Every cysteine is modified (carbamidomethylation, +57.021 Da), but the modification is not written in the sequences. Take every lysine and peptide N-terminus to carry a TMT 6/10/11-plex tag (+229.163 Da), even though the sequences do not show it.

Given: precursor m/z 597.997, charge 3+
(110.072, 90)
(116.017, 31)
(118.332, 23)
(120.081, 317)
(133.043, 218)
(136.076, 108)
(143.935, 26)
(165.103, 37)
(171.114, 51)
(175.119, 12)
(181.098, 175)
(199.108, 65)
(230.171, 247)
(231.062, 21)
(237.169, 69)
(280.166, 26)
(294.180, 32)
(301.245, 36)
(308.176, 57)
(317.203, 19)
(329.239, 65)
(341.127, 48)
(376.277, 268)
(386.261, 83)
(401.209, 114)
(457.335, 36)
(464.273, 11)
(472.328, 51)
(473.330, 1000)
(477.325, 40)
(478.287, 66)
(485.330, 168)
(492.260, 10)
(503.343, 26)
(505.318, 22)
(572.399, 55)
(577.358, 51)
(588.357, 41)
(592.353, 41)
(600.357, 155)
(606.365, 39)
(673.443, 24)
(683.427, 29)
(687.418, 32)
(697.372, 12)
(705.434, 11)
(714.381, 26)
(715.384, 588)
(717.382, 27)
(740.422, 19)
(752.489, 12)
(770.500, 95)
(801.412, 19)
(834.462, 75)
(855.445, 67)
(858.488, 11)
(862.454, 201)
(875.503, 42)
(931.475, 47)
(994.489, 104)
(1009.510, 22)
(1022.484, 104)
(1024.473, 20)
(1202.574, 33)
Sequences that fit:
1) VGVN[Deamidated]DFCPTVPK (confidence 0.99)
Chemical formula: C75[13C]8H132N16[15N]2O23S
Bonds covered: 11 of 11
Order not fixed by the main ion series: none
Annotated peaks:
y2: 473.330
b5: 715.384
imm(F): 120.081
y1: 376.277
cleaved tag: 230.171
imm(C(cam)): 133.043
b6: 862.454
internal PT-H2O: 181.098
b3: 485.330
b4: 600.357
b7: 1022.484
a7: 994.489
y5: 770.500
b2: 386.261
a6: 834.462
y2++: 237.169
internal PT: 199.108
b1: 329.239
y3: 572.399
internal PT-CO: 171.114
a3: 457.335
a1: 301.245
b9-H2O: 1202.574
y4: 673.443
internal N[Deamidated]D: 231.062
b5-H2O: 697.372
y5-H2O: 752.489

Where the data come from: Organism(s): Homo sapiens. The sample: run type: fraction series; material: synovial tissue; mixed groups: rheumatoid arthritis pools and osteoarthritis pools; extract: high pH reversed-phase peptide fraction. The peptides come from proteins digested with trypsin. Spectra from Q Exactive, fragmentation method HCD.